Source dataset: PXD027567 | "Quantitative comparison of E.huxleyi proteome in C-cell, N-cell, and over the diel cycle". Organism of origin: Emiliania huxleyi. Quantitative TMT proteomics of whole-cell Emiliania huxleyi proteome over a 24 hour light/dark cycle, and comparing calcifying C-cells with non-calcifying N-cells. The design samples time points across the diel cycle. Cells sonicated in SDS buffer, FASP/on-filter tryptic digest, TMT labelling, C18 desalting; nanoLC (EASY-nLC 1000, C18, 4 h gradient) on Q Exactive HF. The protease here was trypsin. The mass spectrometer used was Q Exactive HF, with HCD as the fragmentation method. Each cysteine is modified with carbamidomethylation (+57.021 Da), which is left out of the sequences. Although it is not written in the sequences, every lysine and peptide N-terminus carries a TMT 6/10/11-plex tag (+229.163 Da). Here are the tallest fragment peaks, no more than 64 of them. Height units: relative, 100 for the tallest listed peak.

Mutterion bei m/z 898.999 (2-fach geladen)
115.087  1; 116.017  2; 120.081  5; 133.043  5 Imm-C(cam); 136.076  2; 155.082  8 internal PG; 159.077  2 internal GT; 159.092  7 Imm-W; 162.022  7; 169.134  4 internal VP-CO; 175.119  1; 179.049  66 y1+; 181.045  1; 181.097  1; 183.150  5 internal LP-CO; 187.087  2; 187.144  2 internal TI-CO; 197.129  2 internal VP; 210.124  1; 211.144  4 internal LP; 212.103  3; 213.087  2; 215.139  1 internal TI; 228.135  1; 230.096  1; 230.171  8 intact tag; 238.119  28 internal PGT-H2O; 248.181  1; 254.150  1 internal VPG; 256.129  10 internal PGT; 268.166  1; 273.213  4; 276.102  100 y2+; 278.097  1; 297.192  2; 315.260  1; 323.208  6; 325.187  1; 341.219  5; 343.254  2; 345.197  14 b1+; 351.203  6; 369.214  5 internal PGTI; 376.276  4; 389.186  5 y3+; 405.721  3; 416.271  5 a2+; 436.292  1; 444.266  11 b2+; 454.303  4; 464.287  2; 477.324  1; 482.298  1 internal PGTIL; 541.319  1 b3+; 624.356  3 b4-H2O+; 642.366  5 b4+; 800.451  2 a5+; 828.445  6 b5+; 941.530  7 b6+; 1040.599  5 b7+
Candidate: DVPTWLVPGTILPC
Posterior probability: 99%
Mods: only the fixed ones; Elemental formula: C81[13C]4H134N17[15N]O22S; Calculated mass: 1795.9745 Da; Matched intensity: 81%; Bond coverage: 10 of 13; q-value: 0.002; Source protein: hydroxymethylbilane synthase (EMIHUDRAFT_423968, R1D641); Position in protein: 122-135; Organism: Emiliania huxleyi; Observed mass: 1795.983 Da; Residues the ladder does not order: P8-I11